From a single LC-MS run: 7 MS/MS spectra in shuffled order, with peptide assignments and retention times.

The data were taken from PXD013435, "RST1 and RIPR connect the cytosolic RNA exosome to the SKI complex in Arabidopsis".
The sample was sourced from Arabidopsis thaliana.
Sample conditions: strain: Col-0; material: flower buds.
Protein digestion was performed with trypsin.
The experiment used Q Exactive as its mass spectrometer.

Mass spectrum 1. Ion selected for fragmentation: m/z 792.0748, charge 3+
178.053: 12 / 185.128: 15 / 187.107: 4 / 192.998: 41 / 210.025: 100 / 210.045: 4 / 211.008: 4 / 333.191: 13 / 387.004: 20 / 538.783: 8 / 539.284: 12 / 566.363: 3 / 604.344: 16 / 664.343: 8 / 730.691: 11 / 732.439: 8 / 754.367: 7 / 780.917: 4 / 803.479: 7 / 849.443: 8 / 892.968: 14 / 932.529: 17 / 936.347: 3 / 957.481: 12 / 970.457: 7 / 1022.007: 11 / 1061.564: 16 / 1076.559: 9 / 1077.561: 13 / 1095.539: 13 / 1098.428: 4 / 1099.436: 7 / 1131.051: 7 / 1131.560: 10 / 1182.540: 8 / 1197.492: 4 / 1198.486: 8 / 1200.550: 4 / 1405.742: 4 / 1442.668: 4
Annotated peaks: b2 at 185.128; y2 at 333.191; y5 at 604.344; y19(3+) at 730.691; y6 at 732.439; y14(2+) at 780.917; y7 at 803.479; y15(2+) at 849.443; y16(2+) at 892.968; y8 at 932.529; y17(2+) at 957.481; b9 at 970.457; y18(2+) at 1022.007; y9 at 1061.564; y19(2+) at 1095.539; y20(2+) at 1131.051; y20(2+) M+1 at 1131.560; b11-H2O at 1182.540; b11 at 1200.550; b13 at 1442.668
Peptide matches:
- LAFEESHGVETLEEAKSALWK (prob. 0.90)
RT (min): 128.0

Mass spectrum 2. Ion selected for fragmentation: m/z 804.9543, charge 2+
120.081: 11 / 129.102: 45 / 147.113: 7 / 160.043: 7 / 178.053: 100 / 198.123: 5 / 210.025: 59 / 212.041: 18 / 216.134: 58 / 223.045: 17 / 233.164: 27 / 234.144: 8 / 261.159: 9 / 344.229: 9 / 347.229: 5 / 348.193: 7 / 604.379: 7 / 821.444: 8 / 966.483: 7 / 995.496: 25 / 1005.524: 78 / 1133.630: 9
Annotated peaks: immonium F at 120.081; y1-H2O at 129.102; y1 at 147.113; y2-H2O at 216.134; a2 at 233.164; y2 at 234.144; b2 at 261.159; int. SKK at 344.229; y3 at 347.229; b3 at 348.193; b5 at 604.379; y7 at 821.444; y9 at 1005.524; b10 at 1133.630
Peptide matches:
- FISKKPSPTFELSK (prob. 0.99)
RT (min): 68.3

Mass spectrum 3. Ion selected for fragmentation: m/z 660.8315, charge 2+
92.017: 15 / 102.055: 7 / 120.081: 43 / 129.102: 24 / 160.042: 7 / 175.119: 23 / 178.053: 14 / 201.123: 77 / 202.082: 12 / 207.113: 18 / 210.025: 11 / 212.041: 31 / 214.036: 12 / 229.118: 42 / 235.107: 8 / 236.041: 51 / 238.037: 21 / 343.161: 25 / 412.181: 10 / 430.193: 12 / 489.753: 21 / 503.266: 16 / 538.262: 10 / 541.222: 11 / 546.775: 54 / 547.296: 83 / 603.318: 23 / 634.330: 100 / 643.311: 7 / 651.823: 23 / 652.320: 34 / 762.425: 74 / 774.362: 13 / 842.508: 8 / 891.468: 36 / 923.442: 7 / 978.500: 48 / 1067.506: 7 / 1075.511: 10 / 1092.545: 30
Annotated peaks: immonium E at 102.055; immonium F at 120.081; y1 at 175.119; a2 at 201.123; int. NS at 202.082; b2 at 229.118; b3 at 343.161; b4-H2O at 412.181; b4 at 430.193; y8(2+) at 489.753; y9-NH3(2+) at 538.262; b5-H2O at 541.222; y9(2+) at 546.775; y4 at 547.296; y10(2+) at 603.318; y5 at 634.330; p-H2O(2+) at 651.823; p-NH3(2+) at 652.320; y6 at 762.425; b7 at 774.362; y7 at 891.468; y8 at 978.500; y9-NH3 at 1075.511; y9 at 1092.545
Peptide matches:
- DLNSEKSPFQR (prob. 0.99)
RT (min): 62.1

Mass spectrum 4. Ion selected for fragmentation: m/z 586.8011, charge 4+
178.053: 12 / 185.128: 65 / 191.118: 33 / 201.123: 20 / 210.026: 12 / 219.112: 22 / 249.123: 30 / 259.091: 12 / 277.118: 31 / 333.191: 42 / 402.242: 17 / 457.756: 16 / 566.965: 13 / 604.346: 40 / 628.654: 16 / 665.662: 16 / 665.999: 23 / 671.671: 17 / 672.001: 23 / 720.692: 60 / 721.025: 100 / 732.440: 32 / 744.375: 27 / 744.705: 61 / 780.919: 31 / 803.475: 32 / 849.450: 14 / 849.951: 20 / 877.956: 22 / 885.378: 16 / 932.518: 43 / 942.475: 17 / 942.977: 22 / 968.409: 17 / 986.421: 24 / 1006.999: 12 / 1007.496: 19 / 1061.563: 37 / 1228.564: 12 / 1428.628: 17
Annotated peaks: b2 at 185.128; int. AF-CO at 191.118; int. AF at 219.112; int. FE-CO at 249.123; int. EE at 259.091; int. FE at 277.118; y2 at 333.191; y7(2+) at 402.242; y8-H2O(2+) at 457.756; y5 at 604.346; y17(3+) at 628.654; y18(3+) at 671.671; y18(3+) M+1 at 672.001; y19(3+) at 720.692; y19(3+) M+1 at 721.025; y6 at 732.440; y20(3+) at 744.375; y20(3+) M+1 at 744.705; y14(2+) at 780.919; y7 at 803.475; y15(2+) at 849.450; y15(2+) M+1 at 849.951; y16(2+) at 877.956; y8 at 932.518; y17(2+) at 942.475; y17(2+) M+1 at 942.977; y18(2+) at 1006.999; y18(2+) M+1 at 1007.496; y9 at 1061.563
Peptide matches:
- LAFEEGHGVETLEEAKSALWK (prob. 0.99)
RT (min): 126.6

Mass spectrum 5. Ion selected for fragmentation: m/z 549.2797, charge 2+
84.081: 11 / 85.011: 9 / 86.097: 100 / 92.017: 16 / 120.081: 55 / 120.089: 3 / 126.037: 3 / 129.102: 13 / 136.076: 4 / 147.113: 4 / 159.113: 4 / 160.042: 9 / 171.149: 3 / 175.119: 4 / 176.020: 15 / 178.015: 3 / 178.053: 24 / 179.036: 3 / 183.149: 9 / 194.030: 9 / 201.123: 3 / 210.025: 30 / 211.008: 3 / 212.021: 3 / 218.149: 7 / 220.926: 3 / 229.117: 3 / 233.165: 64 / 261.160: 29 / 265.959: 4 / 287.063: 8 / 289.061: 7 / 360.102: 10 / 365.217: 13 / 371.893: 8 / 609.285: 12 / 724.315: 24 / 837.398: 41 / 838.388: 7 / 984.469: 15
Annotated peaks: immonium K-NH3 at 84.081; immonium L/I at 86.097; immonium F at 120.081; y1-H2O at 129.102; y1 at 147.113; y2-NH3 at 201.123; y2 at 218.149; int. ID at 229.117; a2 at 233.165; b2 at 261.160; int. DED at 360.102; y3 at 365.217; y5 at 609.285; y6 at 724.315; y7 at 837.398; y8 at 984.469
Peptide matches:
- IFIDEDFAK (prob. 0.99)
RT (min): 103.5

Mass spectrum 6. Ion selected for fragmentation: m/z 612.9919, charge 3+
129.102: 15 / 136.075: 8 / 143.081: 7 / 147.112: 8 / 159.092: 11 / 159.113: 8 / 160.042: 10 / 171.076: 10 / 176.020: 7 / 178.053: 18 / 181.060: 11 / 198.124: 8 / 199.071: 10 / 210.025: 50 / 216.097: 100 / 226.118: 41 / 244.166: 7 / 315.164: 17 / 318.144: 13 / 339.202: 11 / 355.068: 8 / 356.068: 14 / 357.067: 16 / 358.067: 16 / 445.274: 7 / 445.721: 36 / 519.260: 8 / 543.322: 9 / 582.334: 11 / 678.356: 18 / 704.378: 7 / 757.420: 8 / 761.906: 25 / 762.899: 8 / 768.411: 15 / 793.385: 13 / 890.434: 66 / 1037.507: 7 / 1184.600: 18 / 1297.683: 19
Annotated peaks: y1-H2O at 129.102; y1 at 147.112; immonium W at 159.092; b2-NH3 at 199.071; b2 at 216.097; b3 at 315.164; int. PQI at 339.202; y4 at 445.274; y5 at 582.334; y13(2+) at 761.906; y6 at 768.411; y10 at 1184.600; y11 at 1297.683
Peptide matches:
- SQVPQISDTLWHLQGK (prob. 0.99)
RT (min): 115.6

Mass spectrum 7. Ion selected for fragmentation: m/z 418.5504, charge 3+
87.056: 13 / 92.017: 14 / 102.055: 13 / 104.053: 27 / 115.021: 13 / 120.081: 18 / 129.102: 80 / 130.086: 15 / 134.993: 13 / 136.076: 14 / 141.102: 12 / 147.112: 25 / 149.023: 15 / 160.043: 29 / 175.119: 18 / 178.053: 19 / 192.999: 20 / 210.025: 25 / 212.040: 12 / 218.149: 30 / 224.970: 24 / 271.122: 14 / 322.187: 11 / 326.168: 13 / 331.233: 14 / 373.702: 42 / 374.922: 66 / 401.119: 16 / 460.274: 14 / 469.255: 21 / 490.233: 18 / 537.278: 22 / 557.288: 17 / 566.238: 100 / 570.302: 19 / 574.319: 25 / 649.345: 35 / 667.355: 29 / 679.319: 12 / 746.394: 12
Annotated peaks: immonium E at 102.055; immonium M at 104.053; immonium F at 120.081; y1 at 175.119; y2 at 322.187; y6-H2O(2+) at 373.702; y3 at 469.255; b4 at 490.233; y4 at 570.302; y5-H2O at 649.345; y5 at 667.355; y6-H2O at 746.394
Peptide matches:
- TKEMPPTFFR (prob. 0.99)
RT (min): 79.5